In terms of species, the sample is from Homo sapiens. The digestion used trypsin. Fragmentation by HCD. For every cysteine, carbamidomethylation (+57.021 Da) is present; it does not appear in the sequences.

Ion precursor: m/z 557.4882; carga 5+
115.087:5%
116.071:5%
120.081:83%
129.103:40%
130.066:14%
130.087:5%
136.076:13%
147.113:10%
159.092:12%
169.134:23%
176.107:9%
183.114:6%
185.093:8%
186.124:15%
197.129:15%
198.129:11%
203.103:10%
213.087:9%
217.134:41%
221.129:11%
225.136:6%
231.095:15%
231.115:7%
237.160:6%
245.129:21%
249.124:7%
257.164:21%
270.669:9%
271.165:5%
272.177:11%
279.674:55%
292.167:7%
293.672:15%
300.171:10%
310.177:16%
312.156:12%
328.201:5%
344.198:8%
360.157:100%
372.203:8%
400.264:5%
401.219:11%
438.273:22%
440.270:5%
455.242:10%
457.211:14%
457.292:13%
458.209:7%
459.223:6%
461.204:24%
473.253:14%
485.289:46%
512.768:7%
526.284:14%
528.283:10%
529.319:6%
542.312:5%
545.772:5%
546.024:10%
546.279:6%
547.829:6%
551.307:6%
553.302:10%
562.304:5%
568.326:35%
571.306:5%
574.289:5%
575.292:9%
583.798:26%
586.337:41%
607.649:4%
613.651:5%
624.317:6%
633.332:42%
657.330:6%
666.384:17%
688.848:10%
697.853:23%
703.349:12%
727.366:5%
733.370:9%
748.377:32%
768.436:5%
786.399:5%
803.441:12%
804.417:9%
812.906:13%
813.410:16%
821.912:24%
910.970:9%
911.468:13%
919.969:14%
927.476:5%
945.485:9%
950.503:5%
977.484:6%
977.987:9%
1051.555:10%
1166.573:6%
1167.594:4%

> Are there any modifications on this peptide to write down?
Nope.

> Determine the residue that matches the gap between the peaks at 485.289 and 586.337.
A residue mass of 101.048, that of threonine (T), matches the observed gap of 101.048.

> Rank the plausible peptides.
GKWLTPFDPVFTEVDTFHLDKYK
Reliability: 99%

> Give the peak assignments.
y1 147.113, y2 310.177, y3 438.273, y4 553.302, y5 666.384, y6 803.441, y7 950.503, y8 1051.555, y8²⁺ 526.284, y9²⁺ 583.798, y10²⁺ 633.332, y11²⁺ 697.853, y12²⁺ 748.377, y13²⁺ 821.912, y15²⁺ 919.969, y15³⁺ 613.651, y16²⁺ 977.484, y18³⁺ 733.370, b2 186.124, b3 372.203, b4 485.289, b5 586.337, b5²⁺ 293.672, b8 945.485, b10²⁺ 571.306, y1-H2O 129.103, y1-NH3 130.087, y2-H2O 292.167, y11-H2O²⁺ 688.848, y13-H2O²⁺ 812.906, y15-H2O²⁺ 910.970, y15-NH3²⁺ 911.468, b5-H2O 568.326, b8-H2O 927.476, b9-H2O²⁺ 512.768, b10-H2O²⁺ 562.304, a4 457.292, internal PV-CO 169.134, internal DP-CO 185.093, internal PV 197.129, internal DP 213.087, internal PF-CO 217.134, internal FT-CO 221.129, internal FT-H2O 231.115, internal PF 245.129, internal FT 249.124, internal WL-CO 272.177, internal WL 300.171, internal DPV 312.156, internal PVF 344.198, internal PFD 360.157, internal WLT 401.219, internal PFDP 457.211, internal FDPV 459.223, internal TPFD 461.204, internal PVFTE 574.289, internal PFDPVF 703.349, F immonium 120.081, Y immonium 136.076, W immonium 159.092, y13-H2O²⁺ iso1 813.410, y16²⁺ iso1 977.987

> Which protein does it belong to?
Protein Z-dependent protease inhibitor (SERPINA10, Q9UK55), residues 240 to 262.

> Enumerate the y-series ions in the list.
y1, y2, y3, y4, y5, y6, y7, y8, y9, y10, y11, y12, y13, y15, y16 and y18.

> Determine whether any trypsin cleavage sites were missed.
Missed sites: 2, after K2 and K21.

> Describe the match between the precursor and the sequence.
A theoretical m/z of 557.4874 puts the error at +1.4 ppm.